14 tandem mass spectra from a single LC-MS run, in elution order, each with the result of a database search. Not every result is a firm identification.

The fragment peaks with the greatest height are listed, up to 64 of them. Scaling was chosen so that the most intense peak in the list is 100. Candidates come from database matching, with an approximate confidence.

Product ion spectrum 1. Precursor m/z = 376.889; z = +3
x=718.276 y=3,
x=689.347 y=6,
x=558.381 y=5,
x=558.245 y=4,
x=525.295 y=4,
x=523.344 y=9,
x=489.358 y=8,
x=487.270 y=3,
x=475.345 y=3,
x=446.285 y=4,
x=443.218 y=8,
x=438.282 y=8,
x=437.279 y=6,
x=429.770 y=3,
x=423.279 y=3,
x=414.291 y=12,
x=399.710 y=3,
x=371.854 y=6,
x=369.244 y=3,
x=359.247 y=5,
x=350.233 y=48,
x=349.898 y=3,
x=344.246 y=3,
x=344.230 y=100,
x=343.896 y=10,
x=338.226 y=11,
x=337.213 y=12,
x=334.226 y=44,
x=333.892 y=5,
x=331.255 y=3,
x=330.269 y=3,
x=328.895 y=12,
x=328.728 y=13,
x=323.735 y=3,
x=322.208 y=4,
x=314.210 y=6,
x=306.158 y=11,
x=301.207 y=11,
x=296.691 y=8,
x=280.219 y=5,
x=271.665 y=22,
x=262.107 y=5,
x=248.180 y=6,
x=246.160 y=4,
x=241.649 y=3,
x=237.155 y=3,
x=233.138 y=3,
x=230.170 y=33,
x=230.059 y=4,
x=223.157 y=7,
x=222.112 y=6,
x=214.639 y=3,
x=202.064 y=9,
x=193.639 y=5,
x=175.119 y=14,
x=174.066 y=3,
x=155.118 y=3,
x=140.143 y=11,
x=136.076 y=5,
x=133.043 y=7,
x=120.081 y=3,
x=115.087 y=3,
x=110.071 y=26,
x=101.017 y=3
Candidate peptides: none found

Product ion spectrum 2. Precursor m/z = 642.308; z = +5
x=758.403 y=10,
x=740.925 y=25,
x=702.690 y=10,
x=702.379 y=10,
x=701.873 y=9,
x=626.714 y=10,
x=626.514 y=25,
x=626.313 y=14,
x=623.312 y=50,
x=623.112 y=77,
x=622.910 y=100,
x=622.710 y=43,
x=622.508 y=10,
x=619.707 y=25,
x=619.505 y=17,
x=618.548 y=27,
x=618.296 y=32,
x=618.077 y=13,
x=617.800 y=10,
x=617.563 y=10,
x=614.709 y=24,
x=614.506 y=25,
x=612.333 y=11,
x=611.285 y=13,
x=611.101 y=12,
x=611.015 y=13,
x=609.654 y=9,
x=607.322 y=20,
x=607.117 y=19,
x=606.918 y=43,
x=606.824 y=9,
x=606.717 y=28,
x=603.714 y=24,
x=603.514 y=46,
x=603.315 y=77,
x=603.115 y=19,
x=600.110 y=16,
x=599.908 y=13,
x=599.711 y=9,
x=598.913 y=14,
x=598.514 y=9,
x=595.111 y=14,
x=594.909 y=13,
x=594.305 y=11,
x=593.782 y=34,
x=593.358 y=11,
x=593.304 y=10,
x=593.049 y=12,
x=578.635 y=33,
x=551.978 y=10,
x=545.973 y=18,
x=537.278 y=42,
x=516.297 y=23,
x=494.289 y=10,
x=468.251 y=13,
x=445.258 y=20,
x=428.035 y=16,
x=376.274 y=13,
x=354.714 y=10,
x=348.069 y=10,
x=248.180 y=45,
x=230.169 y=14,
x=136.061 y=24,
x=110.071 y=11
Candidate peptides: no peptide assigned

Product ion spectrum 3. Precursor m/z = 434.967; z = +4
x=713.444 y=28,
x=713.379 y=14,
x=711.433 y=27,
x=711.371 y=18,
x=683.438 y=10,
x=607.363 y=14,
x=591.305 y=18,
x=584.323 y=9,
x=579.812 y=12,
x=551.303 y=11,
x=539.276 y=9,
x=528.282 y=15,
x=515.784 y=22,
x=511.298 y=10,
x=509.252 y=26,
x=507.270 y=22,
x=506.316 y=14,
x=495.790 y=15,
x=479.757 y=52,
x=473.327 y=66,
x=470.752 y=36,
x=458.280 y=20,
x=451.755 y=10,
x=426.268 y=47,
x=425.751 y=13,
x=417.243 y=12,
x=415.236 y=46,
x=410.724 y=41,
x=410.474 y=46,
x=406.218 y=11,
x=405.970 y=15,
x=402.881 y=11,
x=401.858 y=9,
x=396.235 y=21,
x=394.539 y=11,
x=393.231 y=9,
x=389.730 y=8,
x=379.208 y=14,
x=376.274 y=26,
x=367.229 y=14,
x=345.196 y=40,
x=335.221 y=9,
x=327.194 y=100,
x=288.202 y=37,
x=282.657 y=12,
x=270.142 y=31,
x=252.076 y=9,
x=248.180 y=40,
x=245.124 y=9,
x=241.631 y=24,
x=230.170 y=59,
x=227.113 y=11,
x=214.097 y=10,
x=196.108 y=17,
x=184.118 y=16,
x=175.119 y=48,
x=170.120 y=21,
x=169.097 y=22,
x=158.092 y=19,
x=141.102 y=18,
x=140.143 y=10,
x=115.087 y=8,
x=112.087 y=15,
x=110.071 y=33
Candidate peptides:
1. [TMT6plex]-DLGS[Phospho]PEC[Carbamidomethyl]HK[TMT6plex]R	75%
2. other	25%
Peak annotations: 230.170 [tag ion], 479.757 [y5 2+], 175.119 [y1], 415.236 [y4 2+], 410.474 [precursor-H3PO4 4+], 410.724 [precursor-H3PO4 4+ 13C], 345.196 [b1], 470.752 [y5-H2O 2+], 110.071 [immonium H], 458.280 [b2], 158.092 [y1-NH3], 591.305 [y8-H3PO4 2+], 528.282 [y6 2+], 112.087 [immonium R-NH3], 584.323 [b4-H3PO4], 335.221 [y3 2+]

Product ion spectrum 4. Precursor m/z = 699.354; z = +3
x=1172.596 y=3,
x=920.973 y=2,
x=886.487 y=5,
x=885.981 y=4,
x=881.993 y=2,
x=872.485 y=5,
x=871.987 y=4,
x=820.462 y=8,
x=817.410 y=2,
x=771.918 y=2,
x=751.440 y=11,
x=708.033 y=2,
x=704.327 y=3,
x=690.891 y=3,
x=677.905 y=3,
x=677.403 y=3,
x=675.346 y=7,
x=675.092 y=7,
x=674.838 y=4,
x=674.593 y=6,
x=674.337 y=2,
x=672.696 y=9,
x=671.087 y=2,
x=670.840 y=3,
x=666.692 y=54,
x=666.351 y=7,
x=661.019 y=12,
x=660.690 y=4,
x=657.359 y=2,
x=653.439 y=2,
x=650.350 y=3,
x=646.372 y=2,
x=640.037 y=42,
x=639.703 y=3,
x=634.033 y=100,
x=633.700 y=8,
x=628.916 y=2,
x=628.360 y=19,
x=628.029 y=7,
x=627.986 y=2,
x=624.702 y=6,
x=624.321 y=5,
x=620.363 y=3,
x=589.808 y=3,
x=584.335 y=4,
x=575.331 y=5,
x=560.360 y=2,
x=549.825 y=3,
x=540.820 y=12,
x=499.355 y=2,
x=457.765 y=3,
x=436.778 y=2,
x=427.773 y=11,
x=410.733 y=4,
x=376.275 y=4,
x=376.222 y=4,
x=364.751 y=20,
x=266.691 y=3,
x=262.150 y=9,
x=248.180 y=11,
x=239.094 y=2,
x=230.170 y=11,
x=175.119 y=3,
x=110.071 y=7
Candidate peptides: not identified

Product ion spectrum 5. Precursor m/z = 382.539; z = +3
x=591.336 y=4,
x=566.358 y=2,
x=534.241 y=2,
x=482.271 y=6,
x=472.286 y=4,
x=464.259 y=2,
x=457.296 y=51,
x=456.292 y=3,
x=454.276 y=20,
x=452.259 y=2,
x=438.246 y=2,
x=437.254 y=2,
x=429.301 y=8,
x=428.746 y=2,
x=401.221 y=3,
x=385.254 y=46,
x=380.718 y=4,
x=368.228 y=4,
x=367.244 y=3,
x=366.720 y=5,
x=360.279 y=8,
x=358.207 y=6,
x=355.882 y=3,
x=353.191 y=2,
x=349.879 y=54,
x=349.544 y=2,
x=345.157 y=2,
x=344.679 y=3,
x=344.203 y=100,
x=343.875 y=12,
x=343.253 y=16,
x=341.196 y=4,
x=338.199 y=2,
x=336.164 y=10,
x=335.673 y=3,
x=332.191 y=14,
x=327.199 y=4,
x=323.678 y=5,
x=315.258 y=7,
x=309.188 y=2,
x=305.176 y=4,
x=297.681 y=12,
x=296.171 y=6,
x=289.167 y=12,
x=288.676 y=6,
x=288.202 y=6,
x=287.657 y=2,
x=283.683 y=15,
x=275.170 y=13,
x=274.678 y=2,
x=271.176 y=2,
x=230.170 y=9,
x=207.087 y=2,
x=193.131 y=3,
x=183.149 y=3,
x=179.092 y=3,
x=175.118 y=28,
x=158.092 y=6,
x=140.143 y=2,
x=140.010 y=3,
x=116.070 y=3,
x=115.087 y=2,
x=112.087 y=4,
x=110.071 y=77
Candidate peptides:
1. [TMT6plex]-LNHS[Phospho]PLR	90%
Peak annotations: 110.071 [immonium H], 349.879 [precursor-H3PO4 3+], 457.296 [b2], 385.254 [y3], 175.118 [y1], 454.276 [y4-H3PO4], 343.253 [b1], 332.191 [b4-H3PO4 2+], 289.167 [b3-NH3 2+], 297.681 [b3 2+], 230.170 [tag ion], 429.301 [a2], 315.258 [a1], 296.171 [y5-H3PO4 2+], 288.676 [b3-H2O 2+], 158.092 [y1-NH3], 288.202 [y2], 591.336 [y5-H3PO4], 380.718 [b5-H3PO4 2+], 112.087 [immonium R-NH3], 368.228 [y3-NH3], 367.244 [y3-H2O], 193.131 [y3 2+], 271.176 [y2-NH3], 353.191 [y6-H3PO4 2+], 566.358 [a3], 534.241 [y4-H2O], 345.157 [y5 2+]

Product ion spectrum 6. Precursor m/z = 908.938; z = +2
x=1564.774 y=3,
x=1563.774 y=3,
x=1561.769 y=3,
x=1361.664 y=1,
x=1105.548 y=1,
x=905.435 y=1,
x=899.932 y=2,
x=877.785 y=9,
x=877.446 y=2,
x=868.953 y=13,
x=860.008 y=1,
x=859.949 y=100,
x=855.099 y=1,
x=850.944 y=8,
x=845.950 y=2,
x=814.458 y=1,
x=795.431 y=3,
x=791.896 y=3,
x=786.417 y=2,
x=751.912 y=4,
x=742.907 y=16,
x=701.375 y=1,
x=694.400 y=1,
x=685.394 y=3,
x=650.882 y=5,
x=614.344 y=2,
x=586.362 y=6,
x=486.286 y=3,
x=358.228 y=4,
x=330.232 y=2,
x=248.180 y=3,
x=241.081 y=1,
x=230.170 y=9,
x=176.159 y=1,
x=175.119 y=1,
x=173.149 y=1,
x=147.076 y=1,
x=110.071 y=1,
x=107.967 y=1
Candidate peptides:
1. [TMT6plex]-QQQSLK[TMT6plex]ES[Phospho]DSE	95%
Peak annotations: 859.949 [precursor-H3PO4 2+], 742.907 [b9-H3PO4 2+], 230.170 [tag ion], 586.362 [b6 2+], 650.882 [b7 2+], 358.228 [b1], 1564.774 [b9-H2O], 791.896 [b9 2+], 685.394 [b8-H3PO4 2+], 486.286 [b2], 899.932 [precursor-H2O 2+], 614.344 [b3], 786.417 [b10-H3PO4 2+], 330.232 [a1], 701.375 [b4], 905.435 [y6-H3PO4], 1105.548 [y8-H3PO4], 1361.664 [y10-H3PO4], 814.458 [b5]

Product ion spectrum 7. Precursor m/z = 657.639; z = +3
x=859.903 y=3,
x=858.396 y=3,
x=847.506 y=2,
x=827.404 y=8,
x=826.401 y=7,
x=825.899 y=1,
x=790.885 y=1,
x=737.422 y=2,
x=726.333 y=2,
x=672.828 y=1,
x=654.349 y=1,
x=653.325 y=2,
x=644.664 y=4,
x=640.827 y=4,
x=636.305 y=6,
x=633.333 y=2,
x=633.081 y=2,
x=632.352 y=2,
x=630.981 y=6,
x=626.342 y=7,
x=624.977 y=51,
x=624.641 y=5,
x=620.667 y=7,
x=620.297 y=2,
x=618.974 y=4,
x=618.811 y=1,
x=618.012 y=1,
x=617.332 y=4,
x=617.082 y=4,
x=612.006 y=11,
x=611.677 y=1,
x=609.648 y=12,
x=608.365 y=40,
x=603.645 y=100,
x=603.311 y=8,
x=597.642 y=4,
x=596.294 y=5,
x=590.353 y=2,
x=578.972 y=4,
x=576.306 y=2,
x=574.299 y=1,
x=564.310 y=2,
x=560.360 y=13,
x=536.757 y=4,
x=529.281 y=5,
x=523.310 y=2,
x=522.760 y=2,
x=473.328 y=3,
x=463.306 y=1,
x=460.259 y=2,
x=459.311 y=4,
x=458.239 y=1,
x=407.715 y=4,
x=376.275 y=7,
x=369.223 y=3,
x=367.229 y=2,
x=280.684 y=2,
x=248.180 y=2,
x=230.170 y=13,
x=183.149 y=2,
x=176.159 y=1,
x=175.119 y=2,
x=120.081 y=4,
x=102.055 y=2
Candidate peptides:
1. [TMT6plex]-TES[Phospho]EREEFMM[Oxidation]K[TMT6plex]	80%
2. [TMT6plex]-TES[Phospho]EREEFM[Oxidation]MK[TMT6plex]	5%
3. other	15%
Peak annotations for the first candidate: 624.977 [precursor-H3PO4 3+], 230.170 [tag ion], 376.275 [y1], 636.305 [precursor-CH4SO 3+], 529.281 [b3-H3PO4], 640.827 [y8-CH4SO 2+], 120.081 [immonium F], 407.715 [b5-H3PO4 2+], 459.311 [y2-CH4SO], 536.757 [b7-H3PO4 2+], 102.055 [immonium E], 737.422 [y4-CH4SO], 460.259 [b2], 523.310 [y2], 590.353 [y3-CH4SO], 672.828 [y8 2+], 654.349 [y3]

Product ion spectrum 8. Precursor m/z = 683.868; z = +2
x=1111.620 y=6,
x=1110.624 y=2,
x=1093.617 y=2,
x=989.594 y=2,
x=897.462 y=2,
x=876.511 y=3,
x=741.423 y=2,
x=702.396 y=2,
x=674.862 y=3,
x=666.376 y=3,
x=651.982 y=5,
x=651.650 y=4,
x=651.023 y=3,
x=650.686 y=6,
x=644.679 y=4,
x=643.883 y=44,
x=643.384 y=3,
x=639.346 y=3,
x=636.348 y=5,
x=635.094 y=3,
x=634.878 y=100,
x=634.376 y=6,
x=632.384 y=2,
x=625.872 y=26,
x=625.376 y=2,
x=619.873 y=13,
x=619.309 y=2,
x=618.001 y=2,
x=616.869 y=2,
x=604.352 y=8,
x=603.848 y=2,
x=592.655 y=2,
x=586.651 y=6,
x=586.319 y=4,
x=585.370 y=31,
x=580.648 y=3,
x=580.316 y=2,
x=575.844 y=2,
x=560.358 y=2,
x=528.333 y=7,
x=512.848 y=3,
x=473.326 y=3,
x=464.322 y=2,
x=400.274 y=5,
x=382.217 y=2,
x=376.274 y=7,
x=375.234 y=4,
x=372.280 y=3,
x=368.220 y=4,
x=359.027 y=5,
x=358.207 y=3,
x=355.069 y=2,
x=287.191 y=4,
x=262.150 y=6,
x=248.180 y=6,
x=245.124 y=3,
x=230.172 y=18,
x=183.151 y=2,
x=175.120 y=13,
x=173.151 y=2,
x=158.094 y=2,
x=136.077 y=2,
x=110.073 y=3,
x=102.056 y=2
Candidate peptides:
1. [TMT6plex]-GIEHDNPISR	85%
2. other	15%
Peak annotations: 230.172 [tag ion], 175.120 [y1], 262.150 [y2], 400.274 [b2], 375.234 [y3], 287.191 [b1], 372.280 [a2], 666.376 [b4], 245.124 [y2-NH3], 674.862 [precursor-H2O 2+], 110.073 [immonium H], 358.207 [y3-NH3], 158.094 [y1-NH3]

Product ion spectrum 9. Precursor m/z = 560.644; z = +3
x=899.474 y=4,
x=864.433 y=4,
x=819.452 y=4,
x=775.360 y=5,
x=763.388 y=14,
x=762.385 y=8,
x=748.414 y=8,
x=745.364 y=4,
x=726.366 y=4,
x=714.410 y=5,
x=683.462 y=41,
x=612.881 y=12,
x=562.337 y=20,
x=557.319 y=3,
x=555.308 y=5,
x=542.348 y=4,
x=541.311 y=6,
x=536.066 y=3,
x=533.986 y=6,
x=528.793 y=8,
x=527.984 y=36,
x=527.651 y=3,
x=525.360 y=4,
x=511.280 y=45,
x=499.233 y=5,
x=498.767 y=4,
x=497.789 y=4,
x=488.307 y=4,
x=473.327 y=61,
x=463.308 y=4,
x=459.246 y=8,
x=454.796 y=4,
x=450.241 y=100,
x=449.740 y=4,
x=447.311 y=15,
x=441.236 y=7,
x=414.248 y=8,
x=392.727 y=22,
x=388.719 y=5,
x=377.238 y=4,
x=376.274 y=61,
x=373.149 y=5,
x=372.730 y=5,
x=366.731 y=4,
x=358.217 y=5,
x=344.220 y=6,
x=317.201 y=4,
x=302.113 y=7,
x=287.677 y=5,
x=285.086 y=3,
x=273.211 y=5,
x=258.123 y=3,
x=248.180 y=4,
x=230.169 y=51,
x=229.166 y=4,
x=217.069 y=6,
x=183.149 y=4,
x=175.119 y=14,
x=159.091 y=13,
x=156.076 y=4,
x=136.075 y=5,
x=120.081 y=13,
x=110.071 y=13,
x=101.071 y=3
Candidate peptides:
1. [TMT6plex]-DRTLS[Phospho]DPLPK[TMT6plex]	90%
Peak annotations: 450.241 [b6-H3PO4 2+], 473.327 [y2], 376.274 [y1], 230.169 [tag ion], 683.462 [y4], 527.984 [precursor-H3PO4 3+], 392.727 [b5-H3PO4 2+], 358.217 [b4 2+], 499.233 [b6 2+], 555.308 [b8-H3PO4 2+], 899.474 [b6-H3PO4], 498.767 [b7-H3PO4 2+], 317.201 [a1]

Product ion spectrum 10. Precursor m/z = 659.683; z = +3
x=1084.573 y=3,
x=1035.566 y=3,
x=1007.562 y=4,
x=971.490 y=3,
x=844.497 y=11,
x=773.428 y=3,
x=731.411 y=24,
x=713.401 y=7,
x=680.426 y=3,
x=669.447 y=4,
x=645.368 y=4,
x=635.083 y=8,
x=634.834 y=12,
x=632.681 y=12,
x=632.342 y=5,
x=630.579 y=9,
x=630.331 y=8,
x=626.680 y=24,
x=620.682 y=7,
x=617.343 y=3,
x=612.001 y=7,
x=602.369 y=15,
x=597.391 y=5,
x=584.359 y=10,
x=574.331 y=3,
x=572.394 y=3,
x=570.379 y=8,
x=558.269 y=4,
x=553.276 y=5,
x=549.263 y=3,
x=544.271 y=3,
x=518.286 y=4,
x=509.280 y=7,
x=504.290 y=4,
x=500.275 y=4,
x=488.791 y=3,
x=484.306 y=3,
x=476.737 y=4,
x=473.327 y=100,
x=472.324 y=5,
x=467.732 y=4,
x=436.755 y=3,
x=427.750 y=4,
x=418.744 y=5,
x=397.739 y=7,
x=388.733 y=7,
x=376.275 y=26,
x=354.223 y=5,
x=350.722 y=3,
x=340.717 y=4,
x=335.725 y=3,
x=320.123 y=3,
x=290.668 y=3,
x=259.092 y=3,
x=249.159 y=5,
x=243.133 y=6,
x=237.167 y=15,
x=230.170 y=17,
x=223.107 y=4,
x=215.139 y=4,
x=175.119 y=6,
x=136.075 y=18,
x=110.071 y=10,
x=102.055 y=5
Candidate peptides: none found

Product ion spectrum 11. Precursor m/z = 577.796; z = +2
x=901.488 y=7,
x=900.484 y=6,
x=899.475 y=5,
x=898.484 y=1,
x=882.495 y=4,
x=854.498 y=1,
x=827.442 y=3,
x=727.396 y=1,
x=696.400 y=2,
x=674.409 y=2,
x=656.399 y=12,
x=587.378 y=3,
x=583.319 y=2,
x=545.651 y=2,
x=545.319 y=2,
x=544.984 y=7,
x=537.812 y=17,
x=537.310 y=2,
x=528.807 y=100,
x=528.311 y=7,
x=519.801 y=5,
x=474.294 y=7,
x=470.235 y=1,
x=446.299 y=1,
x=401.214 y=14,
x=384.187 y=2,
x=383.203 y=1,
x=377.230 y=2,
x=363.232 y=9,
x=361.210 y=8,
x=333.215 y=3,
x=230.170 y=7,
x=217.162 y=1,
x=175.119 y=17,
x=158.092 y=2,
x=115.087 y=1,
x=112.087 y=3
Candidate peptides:
1. [TMT6plex]-MIIS[Phospho]PER	80%
2. other	20%
Peak annotations: 528.807 [precursor-H3PO4 2+], 175.119 [y1], 401.214 [y3], 656.399 [b4-H3PO4], 361.210 [b1], 230.170 [tag ion], 474.294 [b2], 882.495 [b6-H3PO4], 587.378 [b3], 333.215 [a1], 112.087 [immonium R-NH3], 696.400 [y6-H3PO4], 158.092 [y1-NH3], 583.319 [y5-H3PO4], 384.187 [y3-NH3], 383.203 [y3-H2O], 470.235 [y4-H3PO4], 446.299 [a2]

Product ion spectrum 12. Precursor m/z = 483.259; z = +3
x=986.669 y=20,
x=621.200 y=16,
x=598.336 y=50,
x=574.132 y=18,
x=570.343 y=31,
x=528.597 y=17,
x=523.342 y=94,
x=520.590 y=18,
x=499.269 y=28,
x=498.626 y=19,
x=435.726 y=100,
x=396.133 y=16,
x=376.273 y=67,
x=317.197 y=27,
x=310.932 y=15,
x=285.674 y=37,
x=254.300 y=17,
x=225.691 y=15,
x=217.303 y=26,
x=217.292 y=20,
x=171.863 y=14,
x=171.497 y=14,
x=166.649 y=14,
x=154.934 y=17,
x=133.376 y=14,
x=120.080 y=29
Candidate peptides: not identified

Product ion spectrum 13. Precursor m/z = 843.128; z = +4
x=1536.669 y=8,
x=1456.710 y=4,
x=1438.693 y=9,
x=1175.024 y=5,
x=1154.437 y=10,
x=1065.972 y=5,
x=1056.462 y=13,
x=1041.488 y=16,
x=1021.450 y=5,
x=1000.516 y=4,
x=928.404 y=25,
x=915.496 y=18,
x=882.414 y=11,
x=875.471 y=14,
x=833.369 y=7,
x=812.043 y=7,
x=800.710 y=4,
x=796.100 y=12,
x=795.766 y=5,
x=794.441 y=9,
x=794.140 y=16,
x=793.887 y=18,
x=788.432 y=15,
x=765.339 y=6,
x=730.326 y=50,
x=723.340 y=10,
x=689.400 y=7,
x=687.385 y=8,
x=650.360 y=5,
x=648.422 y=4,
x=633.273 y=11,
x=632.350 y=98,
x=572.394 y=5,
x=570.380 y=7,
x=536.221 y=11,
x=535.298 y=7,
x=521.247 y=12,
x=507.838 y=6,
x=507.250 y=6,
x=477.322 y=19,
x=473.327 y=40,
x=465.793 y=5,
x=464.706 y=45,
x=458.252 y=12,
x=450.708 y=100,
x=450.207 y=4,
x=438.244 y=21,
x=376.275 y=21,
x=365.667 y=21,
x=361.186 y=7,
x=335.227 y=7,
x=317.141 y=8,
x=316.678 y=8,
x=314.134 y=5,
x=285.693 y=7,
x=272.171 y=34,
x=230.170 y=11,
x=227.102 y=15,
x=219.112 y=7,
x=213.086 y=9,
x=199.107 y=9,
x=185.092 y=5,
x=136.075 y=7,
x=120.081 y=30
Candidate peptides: no peptide assigned

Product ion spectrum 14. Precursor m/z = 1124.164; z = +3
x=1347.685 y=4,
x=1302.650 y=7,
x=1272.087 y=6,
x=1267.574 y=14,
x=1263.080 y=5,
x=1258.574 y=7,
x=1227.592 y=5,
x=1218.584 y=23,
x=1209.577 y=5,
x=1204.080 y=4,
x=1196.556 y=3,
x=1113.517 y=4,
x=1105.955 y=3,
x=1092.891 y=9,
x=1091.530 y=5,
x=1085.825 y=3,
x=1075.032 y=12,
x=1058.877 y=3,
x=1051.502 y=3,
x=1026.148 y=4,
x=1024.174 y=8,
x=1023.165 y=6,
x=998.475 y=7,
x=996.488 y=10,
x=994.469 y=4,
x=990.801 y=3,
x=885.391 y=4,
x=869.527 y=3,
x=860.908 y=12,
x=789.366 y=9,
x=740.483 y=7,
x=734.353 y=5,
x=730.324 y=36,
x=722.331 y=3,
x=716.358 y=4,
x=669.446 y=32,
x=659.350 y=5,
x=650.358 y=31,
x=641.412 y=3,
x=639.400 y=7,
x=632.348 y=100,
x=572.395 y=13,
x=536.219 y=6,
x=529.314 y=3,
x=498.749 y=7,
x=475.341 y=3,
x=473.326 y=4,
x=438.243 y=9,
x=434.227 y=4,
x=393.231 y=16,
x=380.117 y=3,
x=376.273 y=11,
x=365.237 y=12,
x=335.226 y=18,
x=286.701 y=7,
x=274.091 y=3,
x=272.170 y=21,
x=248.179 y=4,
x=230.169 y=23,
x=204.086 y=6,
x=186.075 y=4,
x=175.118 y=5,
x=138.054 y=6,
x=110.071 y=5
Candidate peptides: unassigned

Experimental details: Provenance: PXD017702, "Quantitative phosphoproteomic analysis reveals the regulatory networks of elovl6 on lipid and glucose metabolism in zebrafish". Derived from Danio rerio. Experimental condition: material: liver; extract: IMAC phosphopeptide enrichment; tmt mix: wild type and elovl6 knockout livers. Protein cleavage by trypsin. Instrument and fragmentation method: Q Exactive Plus, HCD.